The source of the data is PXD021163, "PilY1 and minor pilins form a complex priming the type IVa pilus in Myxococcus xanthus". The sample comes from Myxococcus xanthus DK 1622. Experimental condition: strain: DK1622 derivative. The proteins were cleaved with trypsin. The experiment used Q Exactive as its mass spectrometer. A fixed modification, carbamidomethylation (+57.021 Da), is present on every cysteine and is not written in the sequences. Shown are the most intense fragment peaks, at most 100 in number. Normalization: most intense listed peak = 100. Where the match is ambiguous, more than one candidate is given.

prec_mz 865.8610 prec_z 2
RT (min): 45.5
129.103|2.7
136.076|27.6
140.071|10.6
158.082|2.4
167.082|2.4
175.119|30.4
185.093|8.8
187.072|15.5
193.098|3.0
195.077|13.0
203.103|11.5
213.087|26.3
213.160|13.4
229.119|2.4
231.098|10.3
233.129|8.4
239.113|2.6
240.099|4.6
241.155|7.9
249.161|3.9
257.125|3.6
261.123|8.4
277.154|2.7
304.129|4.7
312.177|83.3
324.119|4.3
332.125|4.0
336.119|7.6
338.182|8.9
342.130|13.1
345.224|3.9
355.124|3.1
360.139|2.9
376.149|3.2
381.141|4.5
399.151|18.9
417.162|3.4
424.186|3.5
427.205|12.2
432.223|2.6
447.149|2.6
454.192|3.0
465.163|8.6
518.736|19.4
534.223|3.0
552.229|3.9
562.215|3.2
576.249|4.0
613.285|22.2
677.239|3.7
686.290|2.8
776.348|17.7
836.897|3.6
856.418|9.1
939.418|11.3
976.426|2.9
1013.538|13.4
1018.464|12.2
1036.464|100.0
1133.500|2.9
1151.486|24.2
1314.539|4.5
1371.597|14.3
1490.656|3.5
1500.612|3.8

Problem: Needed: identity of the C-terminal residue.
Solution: Arginine, symbol R.

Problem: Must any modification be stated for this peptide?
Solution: The answer is no.

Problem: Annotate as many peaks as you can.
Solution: y1 = 175.12 | y2 = 312.18 | y3 = 427.21 | y4 = 613.29 | y5 = 776.35 | y6 = 939.42 | y7 = 1036.46 | y7^2+ = 518.74 | y8 = 1151.49 | y8^2+ = 576.25 | y10^2+ = 686.29 | y11 = 1500.61 | b2 = 231.10 | b3 = 360.14 | b4 = 417.16 | y7-H2O = 1018.46 | b2-H2O = 213.09 | b3-H2O = 342.13 | b4-H2O = 399.15 | b5-H2O = 562.22 | b6-H2O = 677.24 | a2 = 203.10 | int(EG) = 187.07 | int(PY-CO) = 233.13 | int(PY) = 261.12 | int(GYD) = 336.12 | int(YDP) = 376.15 | int(PYY) = 424.19 | int(EGYD) = 465.16 | immonium Y = 136.08

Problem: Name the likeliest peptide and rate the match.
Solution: ETEGYDPYYWDHR
Confidence in the match: very high

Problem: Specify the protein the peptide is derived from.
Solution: Alpha-2-macroglobulin (MXAN_2417, Q1D9N6), residues 317 to 329.

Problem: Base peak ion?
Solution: The signal at m/z 1036.464 corresponds to y7, namely the last 7 residues (PYYWDHR), charge 1+.